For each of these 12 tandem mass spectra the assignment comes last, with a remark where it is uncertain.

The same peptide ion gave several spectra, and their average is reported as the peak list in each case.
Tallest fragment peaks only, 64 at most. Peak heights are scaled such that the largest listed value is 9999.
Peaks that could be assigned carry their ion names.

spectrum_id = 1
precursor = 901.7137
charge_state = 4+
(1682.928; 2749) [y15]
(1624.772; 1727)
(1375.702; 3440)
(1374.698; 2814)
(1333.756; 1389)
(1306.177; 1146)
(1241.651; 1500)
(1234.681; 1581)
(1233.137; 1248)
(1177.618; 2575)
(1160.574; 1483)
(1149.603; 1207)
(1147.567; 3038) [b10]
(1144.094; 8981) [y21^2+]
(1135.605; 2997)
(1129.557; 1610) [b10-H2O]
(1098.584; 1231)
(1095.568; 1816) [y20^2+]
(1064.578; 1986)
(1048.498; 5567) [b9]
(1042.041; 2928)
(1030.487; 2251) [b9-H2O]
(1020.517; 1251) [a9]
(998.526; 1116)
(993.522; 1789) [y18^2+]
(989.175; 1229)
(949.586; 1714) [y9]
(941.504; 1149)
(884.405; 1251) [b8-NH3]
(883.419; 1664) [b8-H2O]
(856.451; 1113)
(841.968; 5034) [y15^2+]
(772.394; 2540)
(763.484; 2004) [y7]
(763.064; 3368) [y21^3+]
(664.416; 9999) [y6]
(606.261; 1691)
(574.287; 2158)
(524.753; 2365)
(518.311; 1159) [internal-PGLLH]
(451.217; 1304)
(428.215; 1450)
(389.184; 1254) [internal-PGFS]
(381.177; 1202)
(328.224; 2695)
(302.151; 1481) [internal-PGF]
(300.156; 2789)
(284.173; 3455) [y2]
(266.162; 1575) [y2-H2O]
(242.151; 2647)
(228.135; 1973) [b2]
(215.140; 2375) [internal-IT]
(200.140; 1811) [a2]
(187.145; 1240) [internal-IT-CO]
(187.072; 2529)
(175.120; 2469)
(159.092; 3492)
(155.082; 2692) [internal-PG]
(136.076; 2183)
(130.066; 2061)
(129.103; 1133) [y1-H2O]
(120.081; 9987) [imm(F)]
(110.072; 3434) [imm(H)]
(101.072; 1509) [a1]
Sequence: QVITSQDEFVVAPGFSTDPLEEQHSVVPGLLHK - 90%
Calculated monoisotopic mass: 3602.8257 Da
Bonds covered: 11 of 32

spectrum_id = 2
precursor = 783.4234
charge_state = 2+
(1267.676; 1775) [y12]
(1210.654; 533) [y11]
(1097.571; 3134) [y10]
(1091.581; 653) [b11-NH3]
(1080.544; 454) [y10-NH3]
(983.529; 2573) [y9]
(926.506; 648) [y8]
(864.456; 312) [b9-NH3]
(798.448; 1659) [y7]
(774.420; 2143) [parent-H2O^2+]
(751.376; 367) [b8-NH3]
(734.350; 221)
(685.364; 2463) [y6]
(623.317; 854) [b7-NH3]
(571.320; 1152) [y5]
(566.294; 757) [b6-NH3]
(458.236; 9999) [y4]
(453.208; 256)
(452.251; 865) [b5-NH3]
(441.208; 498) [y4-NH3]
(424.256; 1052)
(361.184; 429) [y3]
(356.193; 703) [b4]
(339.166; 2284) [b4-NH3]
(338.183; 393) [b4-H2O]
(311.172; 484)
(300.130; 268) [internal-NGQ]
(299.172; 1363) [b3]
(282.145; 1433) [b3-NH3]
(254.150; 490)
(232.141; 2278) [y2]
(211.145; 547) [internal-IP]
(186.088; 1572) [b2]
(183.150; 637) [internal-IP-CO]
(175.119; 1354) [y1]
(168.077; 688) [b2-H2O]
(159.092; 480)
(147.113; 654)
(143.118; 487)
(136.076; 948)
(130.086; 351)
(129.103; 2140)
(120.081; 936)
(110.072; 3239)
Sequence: QGLGLNGQINIPEGR - 99%
Calculated monoisotopic mass: 1564.8322 Da
Bonds covered: 13 of 14

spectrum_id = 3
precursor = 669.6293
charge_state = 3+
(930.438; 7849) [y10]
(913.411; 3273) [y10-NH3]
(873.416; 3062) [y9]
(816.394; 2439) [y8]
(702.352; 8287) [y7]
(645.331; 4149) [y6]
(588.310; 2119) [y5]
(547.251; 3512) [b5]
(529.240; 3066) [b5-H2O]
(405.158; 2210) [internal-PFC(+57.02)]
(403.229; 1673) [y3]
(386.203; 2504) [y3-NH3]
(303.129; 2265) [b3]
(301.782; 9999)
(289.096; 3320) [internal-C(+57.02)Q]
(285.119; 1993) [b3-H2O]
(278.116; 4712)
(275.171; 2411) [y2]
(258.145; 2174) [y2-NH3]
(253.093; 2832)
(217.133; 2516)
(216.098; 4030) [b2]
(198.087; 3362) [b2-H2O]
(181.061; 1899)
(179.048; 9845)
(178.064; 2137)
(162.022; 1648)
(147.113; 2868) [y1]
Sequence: QSSPFC(+57.02)QGGQGGNGGGQQQK - 98%
Calculated monoisotopic mass: 2005.8660 Da
Bonds covered: 12 of 19

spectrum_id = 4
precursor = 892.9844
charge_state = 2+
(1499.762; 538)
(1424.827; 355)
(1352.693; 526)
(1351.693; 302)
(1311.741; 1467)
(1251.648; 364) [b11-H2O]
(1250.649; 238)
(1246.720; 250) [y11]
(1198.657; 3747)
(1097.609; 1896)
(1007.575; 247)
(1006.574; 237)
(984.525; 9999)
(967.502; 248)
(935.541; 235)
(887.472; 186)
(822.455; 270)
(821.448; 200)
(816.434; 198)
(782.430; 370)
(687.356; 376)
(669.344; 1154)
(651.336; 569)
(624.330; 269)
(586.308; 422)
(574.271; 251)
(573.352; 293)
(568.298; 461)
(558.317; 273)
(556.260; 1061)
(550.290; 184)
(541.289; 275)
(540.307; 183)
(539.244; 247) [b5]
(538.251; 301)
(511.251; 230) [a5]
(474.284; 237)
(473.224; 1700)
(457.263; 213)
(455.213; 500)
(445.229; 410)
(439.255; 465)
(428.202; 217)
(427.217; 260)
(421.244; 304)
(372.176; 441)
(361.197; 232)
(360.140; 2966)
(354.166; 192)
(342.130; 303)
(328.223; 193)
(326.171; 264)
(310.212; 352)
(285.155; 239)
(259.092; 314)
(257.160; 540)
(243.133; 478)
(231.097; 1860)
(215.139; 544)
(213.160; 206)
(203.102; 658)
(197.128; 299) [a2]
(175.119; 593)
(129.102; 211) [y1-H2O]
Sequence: Q(-17.03)IAENPILLYMKGSPK - 60%

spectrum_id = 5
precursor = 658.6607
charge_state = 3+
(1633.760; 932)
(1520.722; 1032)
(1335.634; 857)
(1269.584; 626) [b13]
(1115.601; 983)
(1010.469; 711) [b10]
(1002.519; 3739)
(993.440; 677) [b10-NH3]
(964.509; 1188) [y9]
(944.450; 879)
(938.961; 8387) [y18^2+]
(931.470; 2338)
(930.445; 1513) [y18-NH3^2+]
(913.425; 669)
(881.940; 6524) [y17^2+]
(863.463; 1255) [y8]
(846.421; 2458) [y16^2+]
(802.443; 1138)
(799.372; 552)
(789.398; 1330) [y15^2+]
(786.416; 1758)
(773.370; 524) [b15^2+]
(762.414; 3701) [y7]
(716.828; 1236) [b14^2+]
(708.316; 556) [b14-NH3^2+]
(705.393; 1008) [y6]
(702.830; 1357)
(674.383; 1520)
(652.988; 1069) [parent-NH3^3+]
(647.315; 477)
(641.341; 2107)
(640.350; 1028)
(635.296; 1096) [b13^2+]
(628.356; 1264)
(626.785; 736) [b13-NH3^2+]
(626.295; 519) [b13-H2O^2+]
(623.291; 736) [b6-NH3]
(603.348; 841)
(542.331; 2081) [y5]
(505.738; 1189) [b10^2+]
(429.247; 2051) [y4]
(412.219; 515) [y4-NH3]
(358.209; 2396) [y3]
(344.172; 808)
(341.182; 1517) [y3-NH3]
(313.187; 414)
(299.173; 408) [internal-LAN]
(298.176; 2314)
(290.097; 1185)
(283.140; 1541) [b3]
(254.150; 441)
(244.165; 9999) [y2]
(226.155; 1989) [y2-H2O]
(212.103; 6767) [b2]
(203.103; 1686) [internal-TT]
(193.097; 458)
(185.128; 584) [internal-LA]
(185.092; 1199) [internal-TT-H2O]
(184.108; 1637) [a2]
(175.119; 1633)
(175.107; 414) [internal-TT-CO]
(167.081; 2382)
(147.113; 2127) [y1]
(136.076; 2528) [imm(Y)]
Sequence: PNANSRPTGDTTGYLANPK - 99%
Calculated monoisotopic mass: 1972.9603 Da
Bonds covered: 13 of 18

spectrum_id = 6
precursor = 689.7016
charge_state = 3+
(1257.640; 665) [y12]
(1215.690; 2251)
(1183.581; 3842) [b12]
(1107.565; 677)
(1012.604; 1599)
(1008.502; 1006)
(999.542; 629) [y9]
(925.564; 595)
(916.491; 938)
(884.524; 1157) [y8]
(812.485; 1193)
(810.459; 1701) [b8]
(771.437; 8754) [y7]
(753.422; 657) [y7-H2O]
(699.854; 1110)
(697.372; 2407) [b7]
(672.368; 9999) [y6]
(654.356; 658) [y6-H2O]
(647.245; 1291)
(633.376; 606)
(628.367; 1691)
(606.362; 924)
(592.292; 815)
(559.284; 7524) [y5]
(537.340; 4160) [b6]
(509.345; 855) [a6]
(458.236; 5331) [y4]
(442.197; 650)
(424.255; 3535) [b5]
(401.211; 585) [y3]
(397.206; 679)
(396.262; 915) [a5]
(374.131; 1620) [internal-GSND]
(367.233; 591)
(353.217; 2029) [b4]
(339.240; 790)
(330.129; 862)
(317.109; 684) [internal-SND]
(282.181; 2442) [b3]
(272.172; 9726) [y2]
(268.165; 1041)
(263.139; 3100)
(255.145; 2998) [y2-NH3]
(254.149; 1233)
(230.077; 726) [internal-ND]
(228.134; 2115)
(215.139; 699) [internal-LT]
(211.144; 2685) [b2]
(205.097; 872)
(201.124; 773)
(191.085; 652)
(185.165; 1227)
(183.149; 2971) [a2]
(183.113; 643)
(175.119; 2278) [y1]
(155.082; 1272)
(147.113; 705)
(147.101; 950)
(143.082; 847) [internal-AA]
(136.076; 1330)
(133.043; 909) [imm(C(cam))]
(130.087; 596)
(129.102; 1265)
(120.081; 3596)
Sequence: PLAAALC(+57.02)LGSNDIVLTGEPR - 99%
Calculated monoisotopic mass: 2066.0830 Da
Bonds covered: 16 of 19

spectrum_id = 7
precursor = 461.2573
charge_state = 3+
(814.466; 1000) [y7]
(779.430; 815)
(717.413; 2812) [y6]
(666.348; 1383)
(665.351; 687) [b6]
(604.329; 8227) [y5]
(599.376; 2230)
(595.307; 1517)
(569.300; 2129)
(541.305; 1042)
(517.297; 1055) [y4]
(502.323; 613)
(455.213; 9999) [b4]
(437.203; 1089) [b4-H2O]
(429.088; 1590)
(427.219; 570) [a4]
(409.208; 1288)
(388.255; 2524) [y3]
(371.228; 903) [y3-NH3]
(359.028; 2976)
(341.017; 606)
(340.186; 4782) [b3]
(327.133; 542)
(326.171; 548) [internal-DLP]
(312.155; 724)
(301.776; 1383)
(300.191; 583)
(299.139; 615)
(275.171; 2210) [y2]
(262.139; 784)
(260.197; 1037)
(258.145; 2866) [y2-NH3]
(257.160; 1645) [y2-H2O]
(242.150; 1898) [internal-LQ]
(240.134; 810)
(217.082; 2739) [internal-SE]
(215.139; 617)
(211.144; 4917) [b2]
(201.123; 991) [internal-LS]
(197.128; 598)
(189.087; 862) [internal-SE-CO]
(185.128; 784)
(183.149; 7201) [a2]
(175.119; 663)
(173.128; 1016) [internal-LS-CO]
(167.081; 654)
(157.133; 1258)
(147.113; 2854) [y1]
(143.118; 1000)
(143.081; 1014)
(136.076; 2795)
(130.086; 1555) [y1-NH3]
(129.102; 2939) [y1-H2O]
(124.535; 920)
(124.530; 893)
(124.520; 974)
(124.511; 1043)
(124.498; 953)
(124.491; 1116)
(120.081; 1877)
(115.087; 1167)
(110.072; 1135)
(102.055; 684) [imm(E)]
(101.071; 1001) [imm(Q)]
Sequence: PLEDLPLSELQK - 99%
Calculated monoisotopic mass: 1380.7500 Da
Bonds covered: 10 of 11

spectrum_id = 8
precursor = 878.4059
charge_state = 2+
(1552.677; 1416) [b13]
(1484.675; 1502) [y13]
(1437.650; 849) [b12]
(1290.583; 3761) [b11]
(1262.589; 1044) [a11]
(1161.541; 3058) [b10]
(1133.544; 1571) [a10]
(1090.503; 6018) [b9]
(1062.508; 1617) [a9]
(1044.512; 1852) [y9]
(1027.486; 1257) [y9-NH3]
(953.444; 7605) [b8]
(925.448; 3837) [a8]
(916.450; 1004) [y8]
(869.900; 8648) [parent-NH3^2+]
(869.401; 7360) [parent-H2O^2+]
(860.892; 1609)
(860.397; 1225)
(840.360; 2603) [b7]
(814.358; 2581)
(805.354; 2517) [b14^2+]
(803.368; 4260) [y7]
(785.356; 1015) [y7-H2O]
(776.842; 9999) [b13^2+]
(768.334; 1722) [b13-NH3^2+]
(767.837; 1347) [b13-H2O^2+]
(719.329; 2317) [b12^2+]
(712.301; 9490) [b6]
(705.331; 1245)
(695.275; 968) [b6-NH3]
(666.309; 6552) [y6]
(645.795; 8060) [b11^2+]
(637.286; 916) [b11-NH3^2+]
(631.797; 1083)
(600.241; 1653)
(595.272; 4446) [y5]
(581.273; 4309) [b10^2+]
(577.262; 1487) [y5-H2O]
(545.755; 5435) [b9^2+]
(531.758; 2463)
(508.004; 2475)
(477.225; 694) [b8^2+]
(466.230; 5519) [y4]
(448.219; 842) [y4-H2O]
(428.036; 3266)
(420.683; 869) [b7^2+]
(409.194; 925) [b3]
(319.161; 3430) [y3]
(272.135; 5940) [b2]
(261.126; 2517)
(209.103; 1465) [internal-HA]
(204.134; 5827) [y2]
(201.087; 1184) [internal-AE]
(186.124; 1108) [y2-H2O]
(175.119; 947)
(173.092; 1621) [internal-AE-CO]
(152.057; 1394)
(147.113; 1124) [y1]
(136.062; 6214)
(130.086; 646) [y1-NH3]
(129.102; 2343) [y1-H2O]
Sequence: RDHTSDQLHAEFDGK - 99%
Calculated monoisotopic mass: 1754.7972 Da
Bonds covered: 11 of 14

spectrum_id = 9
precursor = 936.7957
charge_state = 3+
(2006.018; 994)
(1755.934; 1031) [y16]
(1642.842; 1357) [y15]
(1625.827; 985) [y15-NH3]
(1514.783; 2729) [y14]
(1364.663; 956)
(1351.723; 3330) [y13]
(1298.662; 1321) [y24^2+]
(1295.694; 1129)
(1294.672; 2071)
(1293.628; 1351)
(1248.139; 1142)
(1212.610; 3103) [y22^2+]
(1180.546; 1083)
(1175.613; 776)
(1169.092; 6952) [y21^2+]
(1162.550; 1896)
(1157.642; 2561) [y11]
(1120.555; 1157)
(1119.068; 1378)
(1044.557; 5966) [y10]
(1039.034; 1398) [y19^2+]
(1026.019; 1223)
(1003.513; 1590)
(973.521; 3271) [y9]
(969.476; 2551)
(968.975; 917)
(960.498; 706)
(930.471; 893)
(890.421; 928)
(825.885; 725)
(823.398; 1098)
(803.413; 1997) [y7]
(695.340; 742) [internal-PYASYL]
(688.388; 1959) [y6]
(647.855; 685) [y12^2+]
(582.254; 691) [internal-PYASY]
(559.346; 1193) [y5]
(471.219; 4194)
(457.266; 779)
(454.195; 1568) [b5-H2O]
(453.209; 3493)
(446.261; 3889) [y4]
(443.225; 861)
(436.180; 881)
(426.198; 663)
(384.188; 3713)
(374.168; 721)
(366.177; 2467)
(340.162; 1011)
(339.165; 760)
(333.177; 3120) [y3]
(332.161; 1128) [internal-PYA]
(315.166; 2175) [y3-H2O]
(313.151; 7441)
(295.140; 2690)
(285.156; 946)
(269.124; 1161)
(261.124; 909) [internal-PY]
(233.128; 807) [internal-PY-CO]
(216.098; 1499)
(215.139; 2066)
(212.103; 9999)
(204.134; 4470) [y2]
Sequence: PN(+0.98)TASPYASYLQYGHIAGIDEILEGK - 99%
Calculated monoisotopic mass: 2807.3654 Da
Bonds covered: 18 of 25

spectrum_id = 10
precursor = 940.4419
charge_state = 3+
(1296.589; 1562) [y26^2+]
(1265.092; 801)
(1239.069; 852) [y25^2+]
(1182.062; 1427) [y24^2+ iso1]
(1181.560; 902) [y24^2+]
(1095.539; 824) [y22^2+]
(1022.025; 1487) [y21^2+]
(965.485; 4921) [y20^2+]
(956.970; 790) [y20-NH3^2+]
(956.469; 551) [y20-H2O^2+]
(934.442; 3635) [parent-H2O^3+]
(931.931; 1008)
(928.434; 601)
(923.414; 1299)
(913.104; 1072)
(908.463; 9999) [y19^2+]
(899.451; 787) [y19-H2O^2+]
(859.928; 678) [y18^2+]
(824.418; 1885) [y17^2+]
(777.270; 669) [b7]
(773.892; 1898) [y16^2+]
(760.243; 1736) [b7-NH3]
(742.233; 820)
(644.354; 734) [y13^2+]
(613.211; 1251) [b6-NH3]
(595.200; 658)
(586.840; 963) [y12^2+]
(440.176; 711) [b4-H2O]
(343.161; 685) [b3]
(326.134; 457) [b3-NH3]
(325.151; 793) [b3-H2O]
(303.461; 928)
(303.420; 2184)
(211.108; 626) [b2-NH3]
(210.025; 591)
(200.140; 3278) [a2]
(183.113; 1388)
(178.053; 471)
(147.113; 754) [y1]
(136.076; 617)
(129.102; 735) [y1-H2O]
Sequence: QVDDGDM(+15.99)INPATGSDDLGGTRASIGNVK - 90%
Calculated monoisotopic mass: 2818.3039 Da
Bonds covered: 13 of 27

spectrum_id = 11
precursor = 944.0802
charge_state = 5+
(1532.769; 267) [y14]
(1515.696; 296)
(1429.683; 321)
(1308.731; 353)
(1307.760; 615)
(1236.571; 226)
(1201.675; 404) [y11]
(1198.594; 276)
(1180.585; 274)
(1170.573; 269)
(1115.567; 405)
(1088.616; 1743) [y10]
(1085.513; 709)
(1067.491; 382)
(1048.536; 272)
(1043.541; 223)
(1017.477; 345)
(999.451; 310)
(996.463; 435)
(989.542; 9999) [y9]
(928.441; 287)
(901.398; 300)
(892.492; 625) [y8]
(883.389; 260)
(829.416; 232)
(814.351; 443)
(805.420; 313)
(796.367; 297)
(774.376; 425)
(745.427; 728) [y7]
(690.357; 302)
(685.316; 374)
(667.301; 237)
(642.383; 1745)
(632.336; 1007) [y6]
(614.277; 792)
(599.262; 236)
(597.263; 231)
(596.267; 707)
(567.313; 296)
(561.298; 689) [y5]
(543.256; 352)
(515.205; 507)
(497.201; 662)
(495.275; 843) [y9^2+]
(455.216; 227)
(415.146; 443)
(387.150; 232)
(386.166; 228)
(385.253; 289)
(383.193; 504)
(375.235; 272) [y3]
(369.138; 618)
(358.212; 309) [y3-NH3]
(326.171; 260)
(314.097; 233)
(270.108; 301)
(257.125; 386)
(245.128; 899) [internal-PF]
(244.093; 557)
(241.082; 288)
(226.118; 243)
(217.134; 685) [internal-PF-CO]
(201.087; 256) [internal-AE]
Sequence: Q(-17.03)FYGLPVN(+0.98)DTFIELVREEHQVAESIALTDDTLVPFLAGETVR - 60%

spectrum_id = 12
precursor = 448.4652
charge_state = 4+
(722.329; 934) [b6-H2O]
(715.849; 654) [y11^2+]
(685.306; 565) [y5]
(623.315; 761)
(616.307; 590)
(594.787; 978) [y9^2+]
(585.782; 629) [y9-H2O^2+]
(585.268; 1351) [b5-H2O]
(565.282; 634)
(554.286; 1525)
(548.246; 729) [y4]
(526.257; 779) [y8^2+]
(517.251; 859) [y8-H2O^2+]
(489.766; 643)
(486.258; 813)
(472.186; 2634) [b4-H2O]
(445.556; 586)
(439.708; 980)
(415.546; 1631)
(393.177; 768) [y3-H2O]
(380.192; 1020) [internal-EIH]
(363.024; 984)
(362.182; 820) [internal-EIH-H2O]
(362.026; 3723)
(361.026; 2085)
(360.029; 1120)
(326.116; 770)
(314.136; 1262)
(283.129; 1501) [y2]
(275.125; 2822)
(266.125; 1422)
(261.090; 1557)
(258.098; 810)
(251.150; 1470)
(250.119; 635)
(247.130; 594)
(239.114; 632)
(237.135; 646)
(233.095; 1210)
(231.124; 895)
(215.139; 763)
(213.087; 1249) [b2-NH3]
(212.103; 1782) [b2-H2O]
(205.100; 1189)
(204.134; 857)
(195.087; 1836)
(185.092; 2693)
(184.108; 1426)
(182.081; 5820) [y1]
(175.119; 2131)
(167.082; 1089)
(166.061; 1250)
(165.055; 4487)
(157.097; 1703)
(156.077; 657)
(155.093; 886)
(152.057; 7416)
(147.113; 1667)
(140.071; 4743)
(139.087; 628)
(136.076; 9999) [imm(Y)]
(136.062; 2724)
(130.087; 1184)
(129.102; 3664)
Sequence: QTMEIHHTKHHQTY - 99%
Calculated monoisotopic mass: 1789.8318 Da
Bonds covered: 7 of 13

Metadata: The specimen is from Escherichia coli. Fragmentation = HCD.